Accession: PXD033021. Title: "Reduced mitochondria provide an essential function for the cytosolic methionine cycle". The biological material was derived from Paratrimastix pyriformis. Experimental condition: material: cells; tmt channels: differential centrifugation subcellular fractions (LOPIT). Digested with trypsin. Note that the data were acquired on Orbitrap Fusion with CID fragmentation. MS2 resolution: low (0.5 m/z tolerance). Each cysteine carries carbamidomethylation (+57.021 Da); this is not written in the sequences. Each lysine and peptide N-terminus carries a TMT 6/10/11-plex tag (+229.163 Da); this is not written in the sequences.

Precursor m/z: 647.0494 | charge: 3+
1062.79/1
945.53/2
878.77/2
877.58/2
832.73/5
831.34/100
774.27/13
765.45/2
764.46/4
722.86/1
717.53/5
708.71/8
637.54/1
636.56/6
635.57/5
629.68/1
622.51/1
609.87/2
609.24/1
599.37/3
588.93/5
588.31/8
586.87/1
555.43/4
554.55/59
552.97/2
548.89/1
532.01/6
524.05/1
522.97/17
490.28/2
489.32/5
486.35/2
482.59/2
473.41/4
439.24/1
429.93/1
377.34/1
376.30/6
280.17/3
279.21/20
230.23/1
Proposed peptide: GFDITLSVLQKPY (confidence 99%)
Modifications: only the fixed ones; Precursor error: +1.6 ppm; Explained intensity: 53%; Organism: Paratrimastix pyriformis; Neutral mass: 1938.126 Da; Termini: one end was not made by the enzyme
Identified fragments: 279.21: y2, 636.56: y3, 764.46: y4, 877.58: y5, 532.01: b8 2+, 588.31: b9 2+, 831.34: b11 2+, 473.41: b7-H2O 2+, 522.97: b8-H2O 2+, 637.54: y3 isotope, 765.45: y4 isotope